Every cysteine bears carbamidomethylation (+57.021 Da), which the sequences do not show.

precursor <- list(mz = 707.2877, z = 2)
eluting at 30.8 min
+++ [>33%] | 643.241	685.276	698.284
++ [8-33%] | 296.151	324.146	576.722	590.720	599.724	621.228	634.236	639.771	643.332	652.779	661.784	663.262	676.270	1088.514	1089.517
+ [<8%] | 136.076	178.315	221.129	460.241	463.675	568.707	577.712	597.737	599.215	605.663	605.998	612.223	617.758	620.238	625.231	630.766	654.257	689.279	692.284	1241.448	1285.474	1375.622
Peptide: TFTCTAAYPESK, carrying a calcium ion in place of two protons (+37.947 Da) at an undetermined site [40%]; alternatively other [60%]
Measured neutral mass: 1412.561 Da
Interpreted peaks:
m/z 643.241: y(5)-H2O
m/z 221.129: a(2)
m/z 698.284: precursor-H2O++
m/z 136.076: imm(Y)

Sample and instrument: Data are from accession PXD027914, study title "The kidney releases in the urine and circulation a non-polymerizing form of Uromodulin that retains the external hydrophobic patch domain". Taxon: Homo sapiens. Experimental condition: method: Orbitrap Fusion Lumos, trypsin digest, EThcD. Proteins were cut into peptides with trypsin. Fragmentation method: HCD.